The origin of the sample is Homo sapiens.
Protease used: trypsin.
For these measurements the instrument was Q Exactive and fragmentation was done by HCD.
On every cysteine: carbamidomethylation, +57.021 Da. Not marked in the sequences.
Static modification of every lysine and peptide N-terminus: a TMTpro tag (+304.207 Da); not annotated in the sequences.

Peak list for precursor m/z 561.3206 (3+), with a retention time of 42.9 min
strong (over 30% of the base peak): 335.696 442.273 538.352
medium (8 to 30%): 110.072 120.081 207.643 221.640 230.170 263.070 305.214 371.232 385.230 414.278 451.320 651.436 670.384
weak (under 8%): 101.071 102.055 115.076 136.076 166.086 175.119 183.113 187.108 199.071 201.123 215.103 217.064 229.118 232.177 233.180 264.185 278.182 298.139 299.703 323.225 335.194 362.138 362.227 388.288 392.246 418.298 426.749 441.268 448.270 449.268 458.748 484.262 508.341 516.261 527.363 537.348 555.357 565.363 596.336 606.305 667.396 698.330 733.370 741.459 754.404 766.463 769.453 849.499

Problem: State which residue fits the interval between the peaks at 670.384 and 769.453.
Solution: With a residue mass of 99.068, valine (V) matches the gap of 99.069.

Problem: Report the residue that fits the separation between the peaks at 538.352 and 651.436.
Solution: A difference of 113.084 is observed; it matches leucine or isoleucine (L/I), residue mass 113.084.

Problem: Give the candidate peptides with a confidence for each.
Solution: {"HLDVM(ox)DLSK": "secure, 99%"}

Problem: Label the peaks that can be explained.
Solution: {"imm(H)": 110.072, "internal-LS-H2O": 183.113, "internal-DV-CO": 187.108, "internal-LS": 201.123, "internal-DV": 215.103, "b1++": 221.640, "internal-LD": 229.118, "internal-M(ox)D": 263.070, "b2++": 278.182, "cleaved tag": 305.214, "b3++": 335.696, "internal-DVM(ox)": 362.138, "b4++": 385.230, "a1": 414.278, "b1": 442.273, "y1": 451.320, "b5++": 458.748, "b6++": 516.261, "a2": 527.363, "b2-H2O": 537.348, "y2": 538.352, "b2": 555.357, "y3": 651.436, "b3": 670.384, "a4": 741.459, "y4": 766.463, "b4": 769.453, "y5-CH4SO": 849.499}

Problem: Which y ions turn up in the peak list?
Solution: y1, y2, y3 and y4.

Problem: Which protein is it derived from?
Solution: Leucine-rich repeat-containing protein 57 (LRRC57, Q8N9N7), residues 132 to 140.